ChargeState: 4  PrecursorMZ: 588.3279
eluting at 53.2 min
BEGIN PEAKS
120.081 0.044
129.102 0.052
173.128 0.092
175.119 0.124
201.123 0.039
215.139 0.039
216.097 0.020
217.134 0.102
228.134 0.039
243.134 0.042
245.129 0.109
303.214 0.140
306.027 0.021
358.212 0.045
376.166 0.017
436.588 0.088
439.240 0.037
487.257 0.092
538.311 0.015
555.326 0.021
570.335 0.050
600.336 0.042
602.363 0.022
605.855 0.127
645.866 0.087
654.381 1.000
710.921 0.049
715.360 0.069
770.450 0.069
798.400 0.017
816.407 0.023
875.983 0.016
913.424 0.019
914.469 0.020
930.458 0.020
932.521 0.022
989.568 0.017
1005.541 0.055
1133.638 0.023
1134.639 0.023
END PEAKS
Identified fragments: y1 +R 175.119; y2 +K 303.214; y5 +GLE 602.363; y7 +PA 770.450; y10++ +NRV 570.335; y11++ +A 605.855; y12++ +P 654.381; y12+++ 436.588; y13++ +L 710.921; y16++ +DTN 875.983; y17++ +L 932.521; b2 +PF 245.129; b3 +L 358.212; b4 +E 487.257; b5 +L 600.336; b6 +D 715.360; b7 +T 816.407; b8 +N 930.458; y12-NH3++ 645.866; b7-H2O 798.400; b8-NH3 913.424; a2 217.134; int. LE-CO 215.139; int. TN 216.097; int. NL 228.134; int. LE 243.134; int. PANR 439.240; int. PANRV 538.311; immonium F 120.081
Suggested sequence: PFLELDTNLPANRVPAGLEKR
Certainty: 99%
PTMs: none
Precursor mass error: +0.9 ppm
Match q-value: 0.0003
Observed mass: 2349.282 Da

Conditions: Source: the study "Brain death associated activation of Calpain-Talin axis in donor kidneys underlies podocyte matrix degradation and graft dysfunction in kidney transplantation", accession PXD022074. The material is from Homo sapiens. Sample details: run type: fraction series; material: kidney cortex biopsy, pooled; fraction: gel slice 23. Proteins were proteolysed with trypsin. The mass spectrometer used for acquisition was Q Exactive HF.